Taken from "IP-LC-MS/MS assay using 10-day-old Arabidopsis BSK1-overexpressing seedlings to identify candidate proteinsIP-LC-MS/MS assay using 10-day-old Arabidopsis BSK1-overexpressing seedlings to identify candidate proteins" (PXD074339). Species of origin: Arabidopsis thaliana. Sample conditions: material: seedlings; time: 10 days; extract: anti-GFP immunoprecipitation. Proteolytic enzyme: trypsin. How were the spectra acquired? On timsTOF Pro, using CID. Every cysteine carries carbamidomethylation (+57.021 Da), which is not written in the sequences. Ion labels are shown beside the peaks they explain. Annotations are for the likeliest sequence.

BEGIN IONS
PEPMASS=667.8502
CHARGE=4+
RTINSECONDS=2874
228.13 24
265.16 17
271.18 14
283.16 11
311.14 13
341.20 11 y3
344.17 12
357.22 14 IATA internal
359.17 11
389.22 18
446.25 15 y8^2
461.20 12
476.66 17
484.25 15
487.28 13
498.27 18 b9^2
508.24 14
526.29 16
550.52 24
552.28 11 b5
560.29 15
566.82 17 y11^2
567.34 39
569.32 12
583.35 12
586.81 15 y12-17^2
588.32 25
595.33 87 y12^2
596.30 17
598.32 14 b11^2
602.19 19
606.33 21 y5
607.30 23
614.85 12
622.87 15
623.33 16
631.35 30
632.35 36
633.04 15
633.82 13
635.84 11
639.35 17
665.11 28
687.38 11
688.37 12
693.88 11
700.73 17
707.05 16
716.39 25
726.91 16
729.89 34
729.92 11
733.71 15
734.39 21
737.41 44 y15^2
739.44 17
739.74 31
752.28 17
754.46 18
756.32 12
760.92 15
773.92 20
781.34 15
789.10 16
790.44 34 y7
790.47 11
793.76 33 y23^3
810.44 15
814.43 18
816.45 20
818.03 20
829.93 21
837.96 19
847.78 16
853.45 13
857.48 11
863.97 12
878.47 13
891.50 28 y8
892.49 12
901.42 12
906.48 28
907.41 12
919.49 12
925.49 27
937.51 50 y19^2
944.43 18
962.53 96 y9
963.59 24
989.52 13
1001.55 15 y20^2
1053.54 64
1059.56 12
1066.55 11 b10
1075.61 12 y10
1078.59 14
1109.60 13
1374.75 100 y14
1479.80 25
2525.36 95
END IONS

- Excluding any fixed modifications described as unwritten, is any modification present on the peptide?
  No modifications to list.

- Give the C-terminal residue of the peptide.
  Lysine, K.

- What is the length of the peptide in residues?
  The peptide is 26 residues long.

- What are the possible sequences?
  AAFYVDKSLAEVNAGGIATAIQHHGK
Match probability: 99%

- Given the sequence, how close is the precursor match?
  Calc. m/z 667.8515, error -1.9 ppm.

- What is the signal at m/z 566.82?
  The peak at m/z 566.82 is the ion y11^2, which here means the last 11 residues (GIATAIQHHGK), charge 2+.